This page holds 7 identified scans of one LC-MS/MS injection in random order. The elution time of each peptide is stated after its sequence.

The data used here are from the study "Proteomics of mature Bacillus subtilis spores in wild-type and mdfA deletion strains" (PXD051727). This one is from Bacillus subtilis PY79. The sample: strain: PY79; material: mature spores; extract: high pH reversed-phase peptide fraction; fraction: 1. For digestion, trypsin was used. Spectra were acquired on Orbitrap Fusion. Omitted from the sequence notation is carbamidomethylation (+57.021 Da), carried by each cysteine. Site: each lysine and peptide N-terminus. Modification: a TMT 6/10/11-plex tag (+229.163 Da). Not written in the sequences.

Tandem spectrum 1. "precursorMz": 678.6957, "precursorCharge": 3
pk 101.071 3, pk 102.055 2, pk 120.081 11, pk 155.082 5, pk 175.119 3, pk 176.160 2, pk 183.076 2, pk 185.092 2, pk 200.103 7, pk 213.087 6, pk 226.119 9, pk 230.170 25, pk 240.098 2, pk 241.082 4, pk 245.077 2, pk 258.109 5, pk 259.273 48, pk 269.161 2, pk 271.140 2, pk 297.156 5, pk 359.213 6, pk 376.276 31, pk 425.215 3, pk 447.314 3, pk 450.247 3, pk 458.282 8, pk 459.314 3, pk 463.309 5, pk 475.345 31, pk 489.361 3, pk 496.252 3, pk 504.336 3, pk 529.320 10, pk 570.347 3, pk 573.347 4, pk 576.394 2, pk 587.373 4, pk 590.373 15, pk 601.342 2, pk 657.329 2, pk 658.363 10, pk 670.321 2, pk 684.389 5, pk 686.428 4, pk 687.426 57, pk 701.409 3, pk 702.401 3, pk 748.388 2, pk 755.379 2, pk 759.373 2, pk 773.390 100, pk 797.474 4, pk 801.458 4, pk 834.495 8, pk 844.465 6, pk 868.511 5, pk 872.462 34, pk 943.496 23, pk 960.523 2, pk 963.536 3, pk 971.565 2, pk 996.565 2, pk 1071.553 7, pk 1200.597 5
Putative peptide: EVAEDVAQEFPDVK - 99%
Peak labels: 376.276: y1; 475.345: y2; 590.373: y3; 687.426: y4; 834.495: y5; 963.536: y6; 359.213: b1; 458.282: b2; 529.320: b3; 658.363: b4; 773.390: b5; 872.462: b6; 943.496: b7; 1071.553: b8; 1200.597: b9; 573.347: y3-NH3; 755.379: b5-H2O; 844.465: a6; 185.092: int(PD-CO); 200.103: int(AQ); 213.087: int(PD); 240.098: int(QE-H2O); 245.077: int(ED); 258.109: int(QE); 101.071: imm Q; 102.055: imm E; 120.081: imm F; 230.170: tag ion
tR = 70.5 min

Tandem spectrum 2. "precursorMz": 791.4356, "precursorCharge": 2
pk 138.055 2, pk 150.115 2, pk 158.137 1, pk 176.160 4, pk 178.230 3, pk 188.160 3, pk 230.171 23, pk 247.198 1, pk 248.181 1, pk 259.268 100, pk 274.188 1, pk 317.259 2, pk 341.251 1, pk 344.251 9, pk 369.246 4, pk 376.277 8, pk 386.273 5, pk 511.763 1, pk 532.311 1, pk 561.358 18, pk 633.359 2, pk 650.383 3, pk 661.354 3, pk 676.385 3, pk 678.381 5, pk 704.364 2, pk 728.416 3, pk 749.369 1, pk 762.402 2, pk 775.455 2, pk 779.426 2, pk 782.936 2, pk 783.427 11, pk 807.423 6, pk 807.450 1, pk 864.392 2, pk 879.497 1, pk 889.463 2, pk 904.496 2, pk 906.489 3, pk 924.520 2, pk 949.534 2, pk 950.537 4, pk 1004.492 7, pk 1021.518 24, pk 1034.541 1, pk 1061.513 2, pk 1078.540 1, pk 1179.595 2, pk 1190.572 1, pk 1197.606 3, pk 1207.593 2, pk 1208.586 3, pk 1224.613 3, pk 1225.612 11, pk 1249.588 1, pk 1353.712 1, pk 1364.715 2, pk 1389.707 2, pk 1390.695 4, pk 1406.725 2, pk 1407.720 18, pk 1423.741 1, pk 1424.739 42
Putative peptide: RYEEVDGQK - 99%
Peak labels: 376.277: y1; 561.358: y3; 676.385: y4; 775.455: y5; 904.496: y6; 386.273: b1; 678.381: b3; 807.423: b4; 906.489: b5; 1021.518: b6; 1078.540: b7; 532.311: b2-NH3; 661.354: b3-NH3; 889.463: b5-NH3; 1004.492: b6-NH3; 1061.513: b7-NH3; 650.383: a3; 779.426: a4; 230.171: tag ion
tR = 22.6 min

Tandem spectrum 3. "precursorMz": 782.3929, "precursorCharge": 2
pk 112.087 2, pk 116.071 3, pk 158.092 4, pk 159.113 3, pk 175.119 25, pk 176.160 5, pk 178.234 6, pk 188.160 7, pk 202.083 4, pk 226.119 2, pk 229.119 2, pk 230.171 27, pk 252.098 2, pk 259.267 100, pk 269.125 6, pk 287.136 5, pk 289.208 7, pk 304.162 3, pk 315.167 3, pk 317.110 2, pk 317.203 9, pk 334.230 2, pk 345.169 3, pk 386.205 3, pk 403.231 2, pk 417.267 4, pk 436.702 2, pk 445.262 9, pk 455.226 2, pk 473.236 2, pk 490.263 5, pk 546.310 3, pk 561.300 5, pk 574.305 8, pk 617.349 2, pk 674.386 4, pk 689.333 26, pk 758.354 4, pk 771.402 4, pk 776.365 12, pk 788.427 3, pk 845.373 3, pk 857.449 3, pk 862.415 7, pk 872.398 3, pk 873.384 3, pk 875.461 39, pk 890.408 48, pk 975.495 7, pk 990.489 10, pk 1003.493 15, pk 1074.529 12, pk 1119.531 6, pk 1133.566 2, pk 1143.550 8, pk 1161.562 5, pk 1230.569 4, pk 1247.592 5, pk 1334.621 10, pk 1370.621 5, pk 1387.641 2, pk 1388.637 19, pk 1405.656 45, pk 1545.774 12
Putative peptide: SQEDSNLASVER - 99%
Peak labels: 175.119: y1; 304.162: y2; 403.231: y3; 490.263: y4; 561.300: y5; 674.386: y6; 788.427: y7; 875.461: y8; 990.489: y9; 1119.531: y10; 1247.592: y11; 317.203: b1; 445.262: b2; 574.305: b3; 689.333: b4; 776.365: b5; 890.408: b6; 1003.493: b7; 1074.529: b8; 1161.562: b9; 158.092: y1-NH3; 287.136: y2-NH3; 386.205: y3-NH3; 473.236: y4-NH3; 771.402: y7-NH3; 857.449: y8-H2O; 1230.569: y11-NH3; 758.354: b5-H2O; 872.398: b6-H2O; 873.384: b6-NH3; 1143.550: b9-H2O; 289.208: a1; 417.267: a2; 546.310: a3; 862.415: a6; 975.495: a7; 1133.566: a9; 202.083: int(SN); 229.119: int(VE); 315.167: int(SNL); 317.110: int(DSN); 112.087: imm R-NH3; 230.171: tag ion
tR = 28.2 min

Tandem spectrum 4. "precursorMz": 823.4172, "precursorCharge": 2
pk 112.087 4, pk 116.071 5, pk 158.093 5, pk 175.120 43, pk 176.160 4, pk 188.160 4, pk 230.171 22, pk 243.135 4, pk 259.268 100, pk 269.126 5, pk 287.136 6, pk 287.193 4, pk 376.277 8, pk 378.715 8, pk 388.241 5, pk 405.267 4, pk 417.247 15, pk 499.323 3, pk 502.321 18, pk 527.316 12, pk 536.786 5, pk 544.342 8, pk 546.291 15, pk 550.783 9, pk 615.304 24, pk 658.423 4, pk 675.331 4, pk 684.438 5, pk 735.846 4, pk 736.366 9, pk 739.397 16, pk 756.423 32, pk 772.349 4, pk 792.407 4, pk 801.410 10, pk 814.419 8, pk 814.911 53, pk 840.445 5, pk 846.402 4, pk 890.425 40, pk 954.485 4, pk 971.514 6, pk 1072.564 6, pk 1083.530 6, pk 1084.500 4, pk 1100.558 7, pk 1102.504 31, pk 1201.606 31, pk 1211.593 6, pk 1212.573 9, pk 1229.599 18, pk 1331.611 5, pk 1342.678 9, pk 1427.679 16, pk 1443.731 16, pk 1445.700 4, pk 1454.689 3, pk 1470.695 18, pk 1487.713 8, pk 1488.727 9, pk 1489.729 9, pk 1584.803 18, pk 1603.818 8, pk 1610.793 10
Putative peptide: GTRPDTNEEIER - 99%
Peak labels: 175.120: y1; 417.247: y3; 546.291: y4; 675.331: y5; 890.425: y7; 1102.504: y9; 287.193: b1; 388.241: b2; 544.342: b3; 756.423: b5; 971.514: b7; 1100.558: b8; 550.783: b8++; 1229.599: b9; 615.304: b9++; 1342.678: b10; 736.366: b11++; 158.093: y1-NH3; 287.136: y2-NH3; 772.349: y6-NH3; 1084.500: y9-H2O; 527.316: b3-NH3; 739.397: b5-NH3; 840.445: b6-NH3; 954.485: b7-NH3; 1083.530: b8-NH3; 1211.593: b9-H2O; 1212.573: b9-NH3; 1454.689: b11-NH3; 1072.564: a8; 1201.606: a9; 814.419: precursor-H2O++; 814.911: precursor-NH3++; 243.135: int(EI); 112.087: imm R-NH3; 230.171: tag ion
tR = 16.7 min

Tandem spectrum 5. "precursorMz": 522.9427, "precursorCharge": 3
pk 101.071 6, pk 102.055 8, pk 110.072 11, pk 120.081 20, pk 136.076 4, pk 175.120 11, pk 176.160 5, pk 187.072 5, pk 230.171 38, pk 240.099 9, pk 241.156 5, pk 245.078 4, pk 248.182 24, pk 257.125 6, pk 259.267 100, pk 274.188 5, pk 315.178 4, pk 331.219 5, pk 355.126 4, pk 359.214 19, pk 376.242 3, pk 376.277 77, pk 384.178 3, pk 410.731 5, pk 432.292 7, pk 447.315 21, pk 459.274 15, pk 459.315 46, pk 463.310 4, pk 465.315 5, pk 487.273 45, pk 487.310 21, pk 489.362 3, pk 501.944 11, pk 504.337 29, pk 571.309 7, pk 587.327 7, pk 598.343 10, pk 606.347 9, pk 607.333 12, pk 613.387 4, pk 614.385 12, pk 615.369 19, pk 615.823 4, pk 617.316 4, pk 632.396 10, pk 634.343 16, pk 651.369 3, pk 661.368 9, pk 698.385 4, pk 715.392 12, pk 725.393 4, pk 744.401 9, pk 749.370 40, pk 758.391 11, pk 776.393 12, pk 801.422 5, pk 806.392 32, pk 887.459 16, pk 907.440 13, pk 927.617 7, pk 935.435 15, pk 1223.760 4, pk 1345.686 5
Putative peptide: EQFDGEQQK - 99%
Peak labels: 376.277: y1; 504.337: y2; 632.396: y3; 359.214: b1; 487.273: b2; 634.343: b3; 749.370: b4; 806.392: b5; 935.435: b6; 487.310: y2-NH3; 614.385: y3-H2O; 615.369: y3-NH3; 617.316: b3-NH3; 331.219: a1; 459.274: a2; 606.347: a3; 907.440: a6; 187.072: int(GE); 257.125: int(QQ); 101.071: imm Q; 102.055: imm E; 120.081: imm F; 230.171: tag ion
tR = 28.6 min

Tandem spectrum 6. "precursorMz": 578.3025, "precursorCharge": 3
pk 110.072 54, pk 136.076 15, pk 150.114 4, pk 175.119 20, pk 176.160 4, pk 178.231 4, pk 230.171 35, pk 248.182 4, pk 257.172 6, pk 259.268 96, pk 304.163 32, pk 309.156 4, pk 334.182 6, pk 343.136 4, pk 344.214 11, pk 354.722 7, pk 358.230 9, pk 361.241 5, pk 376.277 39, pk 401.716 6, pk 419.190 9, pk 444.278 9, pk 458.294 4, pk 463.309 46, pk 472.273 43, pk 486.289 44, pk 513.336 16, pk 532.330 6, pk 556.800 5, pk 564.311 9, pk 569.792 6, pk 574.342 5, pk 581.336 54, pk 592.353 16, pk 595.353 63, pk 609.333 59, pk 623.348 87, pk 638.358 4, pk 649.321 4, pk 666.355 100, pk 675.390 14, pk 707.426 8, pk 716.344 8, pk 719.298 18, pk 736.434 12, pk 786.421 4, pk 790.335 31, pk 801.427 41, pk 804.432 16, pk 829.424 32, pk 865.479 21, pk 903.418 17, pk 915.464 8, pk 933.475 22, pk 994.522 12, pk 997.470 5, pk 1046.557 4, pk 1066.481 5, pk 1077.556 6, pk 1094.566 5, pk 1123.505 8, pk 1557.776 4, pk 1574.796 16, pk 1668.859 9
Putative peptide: QQHIEEM[Oxidation]ESK - 99%
Peak labels: 376.277: y1; 463.309: y2; 592.353: y3; 997.470: y6; 358.230: b1; 486.289: b2; 623.348: b3; 736.434: b4; 865.479: b5; 994.522: b6; 574.342: y3-H2O; 675.390: y4-CH4SO; 804.432: y5-CH4SO; 933.475: y6-CH4SO; 1046.557: y7-CH4SO; 1077.556: b7-CH4SO; 458.294: a2; 595.353: a3; 110.072: imm H; 230.171: tag ion
Likely interfering peptide: NQHGYLAGQDDER (3+), giving 175.119: y1; 304.163: y2; 419.190: y3; 472.273: b2; 609.333: b3; 666.355: b4; 719.298: y6; 790.335: y7; 903.418: y8; 1066.481: y9; 1123.505: y10
tR = 16.7 min

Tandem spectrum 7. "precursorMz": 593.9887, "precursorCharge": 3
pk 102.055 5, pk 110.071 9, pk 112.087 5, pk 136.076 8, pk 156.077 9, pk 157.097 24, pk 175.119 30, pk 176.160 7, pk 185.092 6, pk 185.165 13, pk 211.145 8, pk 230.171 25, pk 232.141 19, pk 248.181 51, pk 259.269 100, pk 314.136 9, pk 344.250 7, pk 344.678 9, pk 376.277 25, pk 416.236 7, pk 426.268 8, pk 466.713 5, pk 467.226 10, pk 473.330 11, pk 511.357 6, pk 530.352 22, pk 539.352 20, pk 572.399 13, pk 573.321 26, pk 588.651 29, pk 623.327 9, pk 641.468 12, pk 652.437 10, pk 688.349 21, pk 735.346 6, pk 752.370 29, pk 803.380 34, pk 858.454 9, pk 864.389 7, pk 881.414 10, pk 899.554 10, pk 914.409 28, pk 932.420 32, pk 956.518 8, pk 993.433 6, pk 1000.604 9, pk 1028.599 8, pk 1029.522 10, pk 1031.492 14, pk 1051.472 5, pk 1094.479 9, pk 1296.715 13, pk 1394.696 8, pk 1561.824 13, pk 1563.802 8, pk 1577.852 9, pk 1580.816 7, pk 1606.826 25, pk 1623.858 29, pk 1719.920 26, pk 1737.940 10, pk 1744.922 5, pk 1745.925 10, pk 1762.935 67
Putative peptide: RGLITEEERYER - 99%
Peak labels: 175.119: y1; 467.226: y3; 623.327: y4; 752.370: y5; 881.414: y6; 1394.696: y11; 899.554: b6; 1028.599: b7; 735.346: y5-NH3; 864.389: y6-NH3; 993.433: y7-NH3; 1094.479: y8-NH3; 426.268: b2-NH3; 539.352: b3-NH3; 652.437: b4-NH3; 1296.715: b9-NH3; 1000.604: a7; 102.055: imm E; 112.087: imm R-NH3; 136.076: imm Y; 230.171: tag ion
tR = 30.0 min